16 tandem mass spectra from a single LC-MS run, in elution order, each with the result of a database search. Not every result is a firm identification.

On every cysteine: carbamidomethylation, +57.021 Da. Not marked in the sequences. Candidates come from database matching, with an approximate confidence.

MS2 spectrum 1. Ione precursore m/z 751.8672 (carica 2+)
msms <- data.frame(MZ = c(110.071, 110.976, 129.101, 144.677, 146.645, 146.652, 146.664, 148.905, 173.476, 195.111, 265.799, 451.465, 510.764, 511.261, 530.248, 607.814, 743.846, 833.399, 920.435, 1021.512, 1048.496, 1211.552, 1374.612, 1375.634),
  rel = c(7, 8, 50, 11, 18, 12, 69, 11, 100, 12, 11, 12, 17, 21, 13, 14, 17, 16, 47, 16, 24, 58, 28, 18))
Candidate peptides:
1) KYYQSSLNSEQR, probable
Order taken from the database: S6-R12
Marked peaks: 833.399 y7, 920.435 y8, 1048.496 y9, 1211.552 y10, 1374.612 y11

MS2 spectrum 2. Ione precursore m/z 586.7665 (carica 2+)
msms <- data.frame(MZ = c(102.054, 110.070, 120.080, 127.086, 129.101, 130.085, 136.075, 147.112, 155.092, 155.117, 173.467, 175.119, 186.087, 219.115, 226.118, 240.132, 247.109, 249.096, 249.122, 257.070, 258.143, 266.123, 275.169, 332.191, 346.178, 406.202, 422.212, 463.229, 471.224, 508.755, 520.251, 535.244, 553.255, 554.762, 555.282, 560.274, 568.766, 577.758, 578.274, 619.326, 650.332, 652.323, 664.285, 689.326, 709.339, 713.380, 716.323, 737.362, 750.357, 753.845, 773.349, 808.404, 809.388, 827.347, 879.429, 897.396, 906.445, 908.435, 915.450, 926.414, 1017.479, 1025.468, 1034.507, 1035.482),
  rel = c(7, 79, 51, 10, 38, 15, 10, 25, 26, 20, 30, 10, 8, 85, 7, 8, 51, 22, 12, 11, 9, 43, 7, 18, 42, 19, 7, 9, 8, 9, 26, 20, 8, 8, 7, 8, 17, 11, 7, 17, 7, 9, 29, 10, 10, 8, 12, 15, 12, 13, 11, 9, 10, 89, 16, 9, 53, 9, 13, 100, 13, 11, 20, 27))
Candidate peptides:
1) M[Oxidation]VVYEEGSSR, confident
Order taken from the database: M1-V2, G7-S9
Marked peaks: 102.054 Imm-E, 136.075 Imm-Y, 175.119 y1, 219.115 a2, 247.109 b2, 346.178 b3, 406.202 y4, 535.244 y5, 554.762 p-CH4SO++, 577.758 p-H2O++, 664.285 y6, 827.347 y7, 926.414 y8

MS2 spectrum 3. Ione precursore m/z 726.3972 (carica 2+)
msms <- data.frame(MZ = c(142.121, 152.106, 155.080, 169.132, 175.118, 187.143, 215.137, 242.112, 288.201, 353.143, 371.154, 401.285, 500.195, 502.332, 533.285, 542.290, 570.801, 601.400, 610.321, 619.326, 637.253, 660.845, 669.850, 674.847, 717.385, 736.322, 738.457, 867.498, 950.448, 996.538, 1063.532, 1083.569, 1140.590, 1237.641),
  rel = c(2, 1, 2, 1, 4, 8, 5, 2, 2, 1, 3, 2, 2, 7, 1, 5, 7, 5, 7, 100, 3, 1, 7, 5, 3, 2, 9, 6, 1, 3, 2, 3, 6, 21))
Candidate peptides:
1) LTPGSEEHVTIIR, confident
Order taken from the database: none
Marked peaks: 155.080 int PG, 175.118 y1, 187.143 a2, 215.137 b2, 242.112 int PGS, 288.201 y2, 371.154 int PGSE, 401.285 y3, 500.195 int PGSEE, 502.332 y4, 533.285 y9-H2O++, 542.290 y9++, 570.801 y10++, 601.400 y5, 610.321 y11-H2O++, 619.326 y11++, 637.253 int PGSEEH, 660.845 y12-H2O++, 669.850 y12++, 717.385 p-H2O++, 738.457 y6, 867.498 y7, 950.448 b9, 996.538 y8, 1083.569 y9, 1140.590 y10, 1237.641 y11

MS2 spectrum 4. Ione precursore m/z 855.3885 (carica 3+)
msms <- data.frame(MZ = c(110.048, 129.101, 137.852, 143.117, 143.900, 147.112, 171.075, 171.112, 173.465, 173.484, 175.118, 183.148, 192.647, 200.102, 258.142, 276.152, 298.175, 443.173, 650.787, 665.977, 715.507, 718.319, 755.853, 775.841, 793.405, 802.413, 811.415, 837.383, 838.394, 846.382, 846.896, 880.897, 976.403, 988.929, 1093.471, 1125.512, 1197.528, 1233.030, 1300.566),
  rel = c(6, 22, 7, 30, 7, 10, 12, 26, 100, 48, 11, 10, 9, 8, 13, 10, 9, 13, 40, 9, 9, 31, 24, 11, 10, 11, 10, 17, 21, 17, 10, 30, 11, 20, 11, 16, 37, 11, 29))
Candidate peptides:
1) VAGSCISEPLKEDTTEEPTEDEK, probable
Order taken from the database: G3-S4, C5-I6, S7-E8, P9-L10, K11-T15, P18-D21
Marked peaks: 129.101 y1-H2O, 143.117 a2, 147.112 y1, 171.112 b2, 258.142 y2-H2O, 276.152 y2, 443.173 int PTED, 718.319 y6, 775.841 y13++, 880.897 y15++, 976.403 y8, 988.929 y17++, 1125.512 y19++, 1197.528 y21++, 1233.030 y22++

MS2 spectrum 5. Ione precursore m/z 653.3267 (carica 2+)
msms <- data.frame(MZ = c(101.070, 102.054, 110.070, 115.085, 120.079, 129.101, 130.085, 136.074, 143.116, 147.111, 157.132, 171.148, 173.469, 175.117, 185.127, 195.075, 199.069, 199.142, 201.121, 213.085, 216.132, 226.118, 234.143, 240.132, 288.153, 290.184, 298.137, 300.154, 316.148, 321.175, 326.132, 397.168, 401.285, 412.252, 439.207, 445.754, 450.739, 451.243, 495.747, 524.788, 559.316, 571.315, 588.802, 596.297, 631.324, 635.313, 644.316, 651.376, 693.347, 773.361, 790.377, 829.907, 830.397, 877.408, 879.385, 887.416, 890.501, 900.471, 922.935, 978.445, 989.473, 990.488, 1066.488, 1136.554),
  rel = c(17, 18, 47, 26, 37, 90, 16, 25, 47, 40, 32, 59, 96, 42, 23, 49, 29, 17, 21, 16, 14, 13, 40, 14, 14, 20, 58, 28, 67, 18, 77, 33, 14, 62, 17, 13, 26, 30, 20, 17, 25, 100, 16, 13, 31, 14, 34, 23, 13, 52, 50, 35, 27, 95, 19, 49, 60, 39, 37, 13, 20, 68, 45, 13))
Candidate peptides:
1) [Acetyl]-SSVISHGFQSSK, confident
Order taken from the database: S2-V3, H6-G7, F8-Q9
Marked peaks: 101.070 Imm-Q, 102.054 a1, 110.070 Imm-H, 120.079 Imm-F, 129.101 y1-H2O, 130.085 y1-NH3, 147.111 y1, 199.069 b2-H2O, 216.132 y2-H2O, 234.143 y2, 288.153 a3, 298.137 b3-H2O, 316.148 b3, 321.175 y3, 439.207 y8++, 495.747 y9++, 588.802 y11++, 596.297 y5, 635.313 b6-H2O, 644.316 p-H2O++, 790.377 y7, 877.408 y8, 990.488 y9

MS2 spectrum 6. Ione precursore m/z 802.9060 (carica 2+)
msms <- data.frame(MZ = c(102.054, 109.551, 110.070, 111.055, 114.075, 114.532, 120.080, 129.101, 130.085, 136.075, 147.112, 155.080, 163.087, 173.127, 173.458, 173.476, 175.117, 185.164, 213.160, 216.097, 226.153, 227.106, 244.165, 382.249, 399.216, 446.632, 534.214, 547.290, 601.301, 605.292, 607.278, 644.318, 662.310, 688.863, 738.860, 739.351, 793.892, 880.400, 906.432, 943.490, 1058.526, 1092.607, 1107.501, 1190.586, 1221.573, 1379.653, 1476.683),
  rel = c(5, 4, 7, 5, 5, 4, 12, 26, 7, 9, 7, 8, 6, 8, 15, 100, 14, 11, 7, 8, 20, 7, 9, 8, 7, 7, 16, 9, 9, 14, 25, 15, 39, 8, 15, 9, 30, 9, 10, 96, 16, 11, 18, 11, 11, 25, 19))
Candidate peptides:
1) KPSAYDPQLGFPER, probable
Species: Labeo rohita | Order taken from the database: S3-A4, P7-L9, G10-E13
Marked peaks: 102.054 Imm-E, 120.080 Imm-F, 136.075 Imm-Y, 175.117 y1, 226.153 b2, 534.214 int PSAYD, 547.290 b5, 605.292 y5, 662.310 b6, 738.860 y13++, 793.892 p-H2O++, 943.490 y8, 1058.526 y9, 1221.573 y10, 1379.653 y12, 1476.683 y13

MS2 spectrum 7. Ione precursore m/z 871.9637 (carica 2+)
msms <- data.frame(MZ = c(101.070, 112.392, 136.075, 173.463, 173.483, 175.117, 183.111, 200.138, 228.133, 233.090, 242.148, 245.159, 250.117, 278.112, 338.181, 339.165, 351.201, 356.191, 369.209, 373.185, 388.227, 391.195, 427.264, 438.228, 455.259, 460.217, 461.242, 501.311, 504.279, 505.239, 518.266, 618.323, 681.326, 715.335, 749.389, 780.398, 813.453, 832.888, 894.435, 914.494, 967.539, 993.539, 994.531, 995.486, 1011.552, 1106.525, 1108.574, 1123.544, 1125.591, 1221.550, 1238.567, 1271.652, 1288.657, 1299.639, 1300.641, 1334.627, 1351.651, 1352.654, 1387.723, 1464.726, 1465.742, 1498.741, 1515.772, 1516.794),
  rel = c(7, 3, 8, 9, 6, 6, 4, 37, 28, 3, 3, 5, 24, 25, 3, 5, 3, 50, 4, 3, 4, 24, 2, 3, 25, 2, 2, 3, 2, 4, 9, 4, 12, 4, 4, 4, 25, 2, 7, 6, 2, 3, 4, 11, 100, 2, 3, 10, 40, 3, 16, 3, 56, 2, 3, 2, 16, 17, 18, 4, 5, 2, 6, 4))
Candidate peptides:
1) NIQVYNPTPNTLNVR, confident
Order taken from the database: N1-I2, P9-T11, N13-V14
Marked peaks: 101.070 Imm-Q, 136.075 Imm-Y, 175.117 y1, 200.138 a2, 228.133 b2, 242.148 int IQ, 338.181 b3-H2O, 339.165 b3-NH3, 356.191 b3, 388.227 y3, 427.264 a4, 438.228 b4-NH3, 455.259 b4, 501.311 y4, 505.239 int QVYN, 618.323 b5, 715.335 b6-NH3, 749.389 y13-H2O++, 813.453 y7, 914.494 y8, 993.539 y9-H2O, 994.531 y9-NH3, 1011.552 y9, 1108.574 y10-NH3, 1123.544 b10-H2O, 1125.591 y10, 1288.657 y11, 1387.723 y12, 1515.772 y13
Likely co-fragmented peptide: NYILDQTNVYGSAQR/2 at m/z 871.43, with 278.112 b2, 391.195 b3, 461.242 y4, 504.279 b4, 518.266 y5, 681.326 y6, 780.398 y7, 894.435 y8, 995.486 y9, 1238.567 y11, 1351.651 y12, 1464.726 y13

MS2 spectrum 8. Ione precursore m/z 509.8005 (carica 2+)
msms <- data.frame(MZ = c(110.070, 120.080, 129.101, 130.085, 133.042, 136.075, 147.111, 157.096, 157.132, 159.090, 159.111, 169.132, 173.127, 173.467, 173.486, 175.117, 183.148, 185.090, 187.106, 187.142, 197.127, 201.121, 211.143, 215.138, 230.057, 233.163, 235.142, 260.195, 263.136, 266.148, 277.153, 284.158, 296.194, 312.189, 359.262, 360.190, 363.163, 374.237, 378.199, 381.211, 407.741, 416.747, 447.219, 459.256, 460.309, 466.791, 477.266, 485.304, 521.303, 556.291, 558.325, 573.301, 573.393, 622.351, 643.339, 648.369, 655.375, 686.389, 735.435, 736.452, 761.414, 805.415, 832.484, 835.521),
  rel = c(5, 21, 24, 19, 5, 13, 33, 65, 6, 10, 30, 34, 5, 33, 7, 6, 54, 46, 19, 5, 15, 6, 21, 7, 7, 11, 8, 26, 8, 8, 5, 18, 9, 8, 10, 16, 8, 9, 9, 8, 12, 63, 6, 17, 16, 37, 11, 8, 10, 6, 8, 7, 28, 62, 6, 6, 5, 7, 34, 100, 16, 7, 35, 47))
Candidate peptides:
1) VSPLTFNIK, confident
Species: Labeo rohita | Order taken from the database: V1-S2
Marked peaks: 120.080 Imm-F, 129.101 y1-H2O, 130.085 y1-NH3, 147.111 y1, 159.111 a2, 187.106 b2, 260.195 y2, 266.148 b3-H2O, 284.158 b3, 312.189 int PLT, 363.163 int TFN, 374.237 y3, 407.741 y7-H2O++, 416.747 y7++, 459.256 int PLTF, 521.303 y4, 573.301 int PLTFN, 622.351 y5, 735.435 y6, 832.484 y7

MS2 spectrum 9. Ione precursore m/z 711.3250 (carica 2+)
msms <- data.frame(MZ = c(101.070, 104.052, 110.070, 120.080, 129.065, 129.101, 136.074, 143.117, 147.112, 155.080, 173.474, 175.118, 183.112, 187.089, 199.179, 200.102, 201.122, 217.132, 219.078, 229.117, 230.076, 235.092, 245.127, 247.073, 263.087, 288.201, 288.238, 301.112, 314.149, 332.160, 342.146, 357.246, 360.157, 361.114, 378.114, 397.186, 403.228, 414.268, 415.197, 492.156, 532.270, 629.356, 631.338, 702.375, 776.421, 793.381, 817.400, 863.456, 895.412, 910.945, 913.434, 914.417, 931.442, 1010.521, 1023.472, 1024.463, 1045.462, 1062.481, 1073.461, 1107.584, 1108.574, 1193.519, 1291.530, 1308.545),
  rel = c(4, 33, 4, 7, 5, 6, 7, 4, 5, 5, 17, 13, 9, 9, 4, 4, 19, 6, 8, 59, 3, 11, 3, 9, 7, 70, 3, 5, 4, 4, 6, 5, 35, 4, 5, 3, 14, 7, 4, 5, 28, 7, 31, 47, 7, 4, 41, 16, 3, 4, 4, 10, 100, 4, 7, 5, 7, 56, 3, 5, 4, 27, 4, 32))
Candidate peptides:
1) IDMMNDAVEDLR, confident
Order taken from the database: none
Marked peaks: 104.052 Imm-M, 175.118 y1, 201.122 a2, 219.078 int DM-CO, 229.117 b2, 230.076 int ND, 235.092 int MM-CO, 247.073 int DM, 263.087 int MM, 288.201 y2, 301.112 int NDA, 332.160 a3, 342.146 b3-H2O, 360.157 b3, 361.114 int MND, 378.114 int DMM, 403.228 y3, 492.156 int DMMN, 532.270 y4, 631.338 y5, 702.375 y6, 817.400 y7, 913.434 y8-H2O, 914.417 y8-NH3, 931.442 y8, 1045.462 y9-NH3, 1062.481 y9, 1193.519 y10, 1291.530 y11-NH3, 1308.545 y11
Likely co-fragmented peptide: GAALDVHETEPFSFSQGPLK/3 at m/z 710.69, with 129.065 b2, 147.112 y1, 200.102 b3, 357.246 y3, 414.268 y4, 629.356 y6, 776.421 y7, 793.381 b8, 863.456 y8, 1010.521 y9, 1023.472 b10

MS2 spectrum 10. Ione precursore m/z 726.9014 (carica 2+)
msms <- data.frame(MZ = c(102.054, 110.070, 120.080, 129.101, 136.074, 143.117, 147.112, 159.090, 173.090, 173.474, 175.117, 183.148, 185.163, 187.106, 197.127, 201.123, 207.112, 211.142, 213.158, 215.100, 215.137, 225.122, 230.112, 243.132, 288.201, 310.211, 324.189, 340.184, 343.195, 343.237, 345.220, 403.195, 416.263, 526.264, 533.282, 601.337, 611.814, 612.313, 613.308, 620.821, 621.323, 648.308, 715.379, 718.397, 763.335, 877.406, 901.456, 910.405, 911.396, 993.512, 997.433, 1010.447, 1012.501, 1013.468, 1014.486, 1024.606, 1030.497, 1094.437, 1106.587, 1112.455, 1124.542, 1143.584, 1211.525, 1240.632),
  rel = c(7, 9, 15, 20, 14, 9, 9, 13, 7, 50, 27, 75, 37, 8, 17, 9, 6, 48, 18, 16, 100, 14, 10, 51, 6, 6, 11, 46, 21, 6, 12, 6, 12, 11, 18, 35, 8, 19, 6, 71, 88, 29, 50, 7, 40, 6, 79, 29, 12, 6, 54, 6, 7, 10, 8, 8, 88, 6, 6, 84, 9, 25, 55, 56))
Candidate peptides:
1) VLPLEWNGQAGLR, confident
Order taken from the database: V1-L2, G8-Q9
Marked peaks: 102.054 Imm-E, 159.090 Imm-W, 175.117 y1, 185.163 a2, 213.158 b2, 288.201 y2, 310.211 b3, 340.184 int PLE, 345.220 y3, 416.263 y4, 526.264 int PLEW, 601.337 y6, 611.814 y11-H2O++, 612.313 y11-NH3++, 620.821 y11++, 621.323 y11++ iso1, 715.379 y7, 901.456 y8, 1013.468 y9-NH3, 1030.497 y9, 1143.584 y10, 1240.632 y11
Likely co-fragmented peptide: EIVDSFDDMNLR/2 at m/z 727.34, with 243.132 b2, 533.282 y4, 648.308 y5, 763.335 y6, 910.405 y7, 997.433 y8, 1112.455 y9, 1211.525 y10

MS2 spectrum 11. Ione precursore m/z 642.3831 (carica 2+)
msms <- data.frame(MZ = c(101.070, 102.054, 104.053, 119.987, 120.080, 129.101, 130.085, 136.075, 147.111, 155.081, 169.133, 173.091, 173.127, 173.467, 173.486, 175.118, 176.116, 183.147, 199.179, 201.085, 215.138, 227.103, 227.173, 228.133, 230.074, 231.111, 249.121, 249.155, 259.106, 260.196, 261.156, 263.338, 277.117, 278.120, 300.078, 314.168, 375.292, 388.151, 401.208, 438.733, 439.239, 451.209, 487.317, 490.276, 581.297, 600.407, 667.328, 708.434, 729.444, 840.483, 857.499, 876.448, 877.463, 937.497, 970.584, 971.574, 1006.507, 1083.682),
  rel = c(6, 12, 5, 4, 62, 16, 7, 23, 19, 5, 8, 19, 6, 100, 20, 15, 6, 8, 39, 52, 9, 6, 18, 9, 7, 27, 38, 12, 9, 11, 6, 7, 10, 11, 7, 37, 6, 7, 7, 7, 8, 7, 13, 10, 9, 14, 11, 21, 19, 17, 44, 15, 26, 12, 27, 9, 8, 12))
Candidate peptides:
1) AELIQELNILK, confident
Order taken from the database: A1-E2, N8-I9
Marked peaks: 101.070 Imm-Q, 102.054 Imm-E, 129.101 y1-H2O, 130.085 y1-NH3, 147.111 y1, 173.091 a2, 201.085 b2, 260.196 y2, 314.168 b3, 487.317 y4, 600.407 y5, 667.328 b6-NH3, 729.444 y6, 840.483 y7-NH3, 857.499 y7, 970.584 y8

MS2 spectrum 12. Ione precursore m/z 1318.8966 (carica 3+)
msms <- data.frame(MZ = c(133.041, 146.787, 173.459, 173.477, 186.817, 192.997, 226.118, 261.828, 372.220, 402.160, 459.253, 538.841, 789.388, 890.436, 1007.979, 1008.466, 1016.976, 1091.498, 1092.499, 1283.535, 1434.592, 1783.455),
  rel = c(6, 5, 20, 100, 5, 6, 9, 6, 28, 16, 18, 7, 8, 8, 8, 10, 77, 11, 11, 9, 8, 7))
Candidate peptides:
1) DTNALCEEHNVDGCFCPPGTVFDDISNTGCISPQK, possible
Marked peaks: 133.041 Imm-C(cam), 226.118 int PQ, 372.220 y3, 402.160 b4, 459.253 y4, 789.388 y7, 890.436 y8, 1007.979 y19-H2O++, 1008.466 y19-NH3++, 1016.976 y19++, 1091.498 y10, 1092.499 y10 iso1, 1283.535 b11, 1434.592 y26-NH3++

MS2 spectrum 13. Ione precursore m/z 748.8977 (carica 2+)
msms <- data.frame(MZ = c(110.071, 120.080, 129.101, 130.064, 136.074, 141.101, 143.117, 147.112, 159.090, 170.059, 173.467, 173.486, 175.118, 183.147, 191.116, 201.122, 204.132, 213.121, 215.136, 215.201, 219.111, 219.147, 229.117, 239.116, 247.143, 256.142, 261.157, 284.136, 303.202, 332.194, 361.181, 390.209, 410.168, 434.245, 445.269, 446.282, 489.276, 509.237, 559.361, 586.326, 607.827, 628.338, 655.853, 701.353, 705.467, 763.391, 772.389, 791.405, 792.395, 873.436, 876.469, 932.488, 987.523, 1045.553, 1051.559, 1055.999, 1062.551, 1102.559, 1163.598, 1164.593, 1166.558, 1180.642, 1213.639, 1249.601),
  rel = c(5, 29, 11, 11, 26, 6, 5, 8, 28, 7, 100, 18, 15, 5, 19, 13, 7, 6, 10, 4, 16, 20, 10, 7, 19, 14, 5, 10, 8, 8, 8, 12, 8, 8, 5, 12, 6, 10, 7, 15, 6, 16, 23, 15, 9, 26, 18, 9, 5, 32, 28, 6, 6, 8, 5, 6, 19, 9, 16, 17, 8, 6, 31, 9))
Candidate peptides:
1) WPPALSNEIVWGK, confident
Order taken from the database: P3-A4, L5-I9
Marked peaks: 129.101 y1-H2O, 147.112 y1, 159.090 Imm-W, 204.132 y2, 256.142 a2, 284.136 b2, 390.209 y3, 489.276 y4, 655.853 y12++, 1045.553 y9, 1213.639 y11
Likely co-fragmented peptide: AFITWLSTGETIR/2 at m/z 747.90, with 175.118 y1, 219.111 b2, 332.194 b3, 763.391 y7, 876.469 y8, 1062.551 y9, 1163.598 y10

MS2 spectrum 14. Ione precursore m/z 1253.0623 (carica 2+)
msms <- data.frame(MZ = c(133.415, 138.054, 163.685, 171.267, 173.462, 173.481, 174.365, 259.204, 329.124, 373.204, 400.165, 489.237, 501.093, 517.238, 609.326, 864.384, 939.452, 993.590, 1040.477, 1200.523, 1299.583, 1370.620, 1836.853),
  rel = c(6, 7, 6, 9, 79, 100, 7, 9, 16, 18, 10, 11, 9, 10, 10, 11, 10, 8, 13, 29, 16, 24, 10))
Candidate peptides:
1) VSCLGVTDDGMAVCTGSWDSFLK, probable
Species: Labeo rohita | Order taken from the database: V1-G5, V6-M11, G16-W18, D19-K23
Marked peaks: 329.124 b3-H2O, 517.238 b5, 609.326 y5, 939.452 y8, 1040.477 y9, 1200.523 y10, 1299.583 y11, 1370.620 y12

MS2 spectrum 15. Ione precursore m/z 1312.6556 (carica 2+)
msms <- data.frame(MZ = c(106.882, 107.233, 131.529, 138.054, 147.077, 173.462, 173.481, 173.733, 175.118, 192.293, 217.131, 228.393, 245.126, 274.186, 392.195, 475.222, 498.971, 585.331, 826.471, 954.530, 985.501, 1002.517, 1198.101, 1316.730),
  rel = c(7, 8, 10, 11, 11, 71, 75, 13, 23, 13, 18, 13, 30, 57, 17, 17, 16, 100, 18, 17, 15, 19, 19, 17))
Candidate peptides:
1) ETPFFPQEEGFTFLQQIPVDVR, probable
Species: Labeo rohita | Order taken from the database: E1-L14, Q16-I17, P18-D20
Marked peaks: 175.118 y1, 274.186 y2, 392.195 int PFF, 585.331 y5, 826.471 y7, 954.530 y8

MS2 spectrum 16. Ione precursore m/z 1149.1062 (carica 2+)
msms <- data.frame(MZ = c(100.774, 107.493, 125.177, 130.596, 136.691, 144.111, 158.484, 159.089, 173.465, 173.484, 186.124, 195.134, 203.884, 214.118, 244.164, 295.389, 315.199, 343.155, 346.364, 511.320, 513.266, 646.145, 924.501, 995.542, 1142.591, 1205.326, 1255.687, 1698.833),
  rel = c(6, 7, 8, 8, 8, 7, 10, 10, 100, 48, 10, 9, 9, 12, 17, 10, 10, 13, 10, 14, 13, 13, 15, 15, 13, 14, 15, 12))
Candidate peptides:
1) NVEVAEEVTALFAGELNPVAPK, probable
Species: Labeo rohita | Order taken from the database: N1-V2, V4-A5, E6-A10, G14-N17, P18-V19, P21-K22
Marked peaks: 186.124 a2, 214.118 b2, 244.164 y2, 315.199 y3, 343.155 b3, 511.320 y5, 513.266 b5, 924.501 y9, 995.542 y10, 1142.591 y11, 1255.687 y12

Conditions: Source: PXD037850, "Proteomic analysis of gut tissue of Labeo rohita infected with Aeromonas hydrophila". The sample material stems from Labeo rohita. Proteomic comparison of intestine tissue of Labeo rohita (rohu) infected with Aeromonas hydrophila versus PBS-injected controls, sampled 48 hours after challenge. Label-free discovery proteomics on four pooled samples per group, with targeted SRM validation. SDS lysis, FASP trypsin digestion, C18 tip cleanup; 1 ug peptides on Easy-nLC 1200 with Orbitrap Fusion, 120 min gradient, DDA, label-free quantification. Cleaved with trypsin. MS2 spectra: HCD, acquired on Orbitrap Fusion.